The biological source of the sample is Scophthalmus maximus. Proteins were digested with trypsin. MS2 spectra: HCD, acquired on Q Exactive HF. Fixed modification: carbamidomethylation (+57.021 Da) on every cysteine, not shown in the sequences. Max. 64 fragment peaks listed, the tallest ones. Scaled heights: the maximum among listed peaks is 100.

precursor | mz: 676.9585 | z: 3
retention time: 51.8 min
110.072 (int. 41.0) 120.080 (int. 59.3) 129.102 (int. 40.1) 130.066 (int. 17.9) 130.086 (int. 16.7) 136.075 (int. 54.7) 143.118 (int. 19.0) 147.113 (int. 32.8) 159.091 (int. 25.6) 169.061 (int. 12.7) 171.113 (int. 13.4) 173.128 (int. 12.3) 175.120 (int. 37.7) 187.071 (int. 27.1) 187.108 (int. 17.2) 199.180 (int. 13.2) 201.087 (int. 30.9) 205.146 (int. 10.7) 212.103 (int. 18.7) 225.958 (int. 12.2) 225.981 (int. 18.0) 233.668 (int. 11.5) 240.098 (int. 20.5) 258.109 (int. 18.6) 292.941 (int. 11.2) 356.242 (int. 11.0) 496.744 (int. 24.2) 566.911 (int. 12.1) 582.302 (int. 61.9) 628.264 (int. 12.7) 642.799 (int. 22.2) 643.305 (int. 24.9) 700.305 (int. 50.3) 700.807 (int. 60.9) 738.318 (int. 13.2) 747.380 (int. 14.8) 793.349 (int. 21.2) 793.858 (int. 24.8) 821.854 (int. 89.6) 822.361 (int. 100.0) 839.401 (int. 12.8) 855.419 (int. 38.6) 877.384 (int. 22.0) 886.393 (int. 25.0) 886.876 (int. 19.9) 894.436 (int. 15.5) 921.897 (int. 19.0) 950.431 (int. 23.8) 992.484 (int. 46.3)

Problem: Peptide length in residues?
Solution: Residues: 16.

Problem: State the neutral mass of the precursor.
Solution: 2027.854 Da, i.e. (m/z − 1.00728) × 3.

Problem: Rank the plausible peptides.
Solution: {"EGAEGWDYEHCLPYFR": "99%"}

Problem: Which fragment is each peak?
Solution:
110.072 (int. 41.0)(imm H) 120.080 (int. 59.3)(imm F) 129.102 (int. 40.1)(unknown) 130.066 (int. 17.9)(unknown) 130.086 (int. 16.7)(unknown) 136.075 (int. 54.7)(imm Y) 143.118 (int. 19.0)(unknown) 147.113 (int. 32.8)(unknown) 159.091 (int. 25.6)(imm W) 169.061 (int. 12.7)(b2-H2O) 171.113 (int. 13.4)(unknown) 173.128 (int. 12.3)(unknown) 175.120 (int. 37.7)(y1) 187.071 (int. 27.1)(b2) 187.108 (int. 17.2)(unknown) 199.180 (int. 13.2)(unknown) 201.087 (int. 30.9)(AE internal) 205.146 (int. 10.7)(unknown) 212.103 (int. 18.7)(unknown) 225.958 (int. 12.2)(unknown) 225.981 (int. 18.0)(unknown) 233.668 (int. 11.5)(unknown) 240.098 (int. 20.5)(b3-H2O) 258.109 (int. 18.6)(b3) 292.941 (int. 11.2)(unknown) 356.242 (int. 11.0)(unknown) 496.744 (int. 24.2)(y7²⁺) 566.911 (int. 12.1)(unknown) 582.302 (int. 61.9)(y4) 628.264 (int. 12.7)(unknown) 642.799 (int. 22.2)(y9²⁺) 643.305 (int. 24.9)(y9²⁺ iso1) 700.305 (int. 50.3)(y10²⁺) 700.807 (int. 60.9)(y10²⁺ iso1) 738.318 (int. 13.2)(unknown) 747.380 (int. 14.8)(unknown) 793.349 (int. 21.2)(y11²⁺) 793.858 (int. 24.8)(unknown) 821.854 (int. 89.6)(y12²⁺) 822.361 (int. 100.0)(y12²⁺ iso1) 839.401 (int. 12.8)(unknown) 855.419 (int. 38.6)(y6) 877.384 (int. 22.0)(y13-H2O²⁺) 886.393 (int. 25.0)(y13²⁺) 886.876 (int. 19.9)(unknown) 894.436 (int. 15.5)(unknown) 921.897 (int. 19.0)(y14²⁺) 950.431 (int. 23.8)(unknown) 992.484 (int. 46.3)(y7)